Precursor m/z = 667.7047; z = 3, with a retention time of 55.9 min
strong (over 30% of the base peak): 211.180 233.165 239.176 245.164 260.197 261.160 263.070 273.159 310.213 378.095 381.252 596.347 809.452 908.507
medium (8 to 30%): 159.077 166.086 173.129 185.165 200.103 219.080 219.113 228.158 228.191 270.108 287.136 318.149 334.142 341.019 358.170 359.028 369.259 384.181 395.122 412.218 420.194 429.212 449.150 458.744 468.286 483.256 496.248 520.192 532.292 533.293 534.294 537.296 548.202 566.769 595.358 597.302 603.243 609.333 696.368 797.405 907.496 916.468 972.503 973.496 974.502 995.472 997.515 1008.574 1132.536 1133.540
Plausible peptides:
1) SASLHLPK(cam)LSITGTYDLK - 0.40
Precursor neutral mass: 2000.092 Da
Fragment annotation: 159.08 [b2], 260.20 [y2], 496.25 [b5], 609.33 [b6], 696.37 [y6], 797.41 [y7], 997.52 [y9]

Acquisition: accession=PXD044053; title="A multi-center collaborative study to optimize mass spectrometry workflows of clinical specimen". Taxonomy: Homo sapiens. Pooled plasma or CSF digested with lab-specific protocols (in-gel, in-solution, SP3, PreOmics kits; trypsin or LysC-trypsin), iRT peptides spiked; nano/micro-flow LC on Orbitrap (Exploris, Q Exactive HF/HF-X) or timsTOF, DDA and DIA, ten replicates per setup. Protein cleavage by trypsin. The technique used to fragment the peptides was HCD.